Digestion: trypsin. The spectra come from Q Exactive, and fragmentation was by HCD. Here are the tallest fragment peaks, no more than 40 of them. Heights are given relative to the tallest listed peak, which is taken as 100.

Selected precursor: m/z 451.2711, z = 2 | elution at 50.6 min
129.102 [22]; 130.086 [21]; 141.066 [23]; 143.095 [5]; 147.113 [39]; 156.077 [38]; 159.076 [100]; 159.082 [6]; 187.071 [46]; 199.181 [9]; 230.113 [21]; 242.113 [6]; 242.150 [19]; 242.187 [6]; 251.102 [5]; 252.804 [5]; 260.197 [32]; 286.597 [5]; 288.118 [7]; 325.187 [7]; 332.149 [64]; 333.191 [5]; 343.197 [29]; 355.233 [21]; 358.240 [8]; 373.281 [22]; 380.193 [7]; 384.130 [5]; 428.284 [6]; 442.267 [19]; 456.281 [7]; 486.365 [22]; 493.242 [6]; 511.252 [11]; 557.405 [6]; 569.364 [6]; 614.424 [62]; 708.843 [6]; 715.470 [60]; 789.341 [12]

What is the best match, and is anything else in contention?
DATGALILK - firm, 99%

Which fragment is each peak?
129.102 [y1-H2O], 130.086 [y1-NH3], 147.113 [y1], 159.076 [a2], 187.071 [b2], 230.113 [internal ATG], 242.150 [internal GAL], 242.187 [y2-H2O], 260.197 [y2], 288.118 [b3], 343.197 [internal TGAL], 355.233 [internal GALI], 358.240 [y7 2+], 373.281 [y3], 442.267 [parent-H2O 2+], 486.365 [y4], 511.252 [b6-H2O], 557.405 [y5], 614.424 [y6], 715.470 [y7]

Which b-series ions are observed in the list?
b2 and b3.

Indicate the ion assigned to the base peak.
At m/z 159.076: a2, corresponding to the first 2 residues (DA), charge 1+, minus CO.

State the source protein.
Cytoskeleton protein RodZ-like C-terminal domain-containing protein (THSYN_07560, A0A2K8U5G2), residues 263 to 271.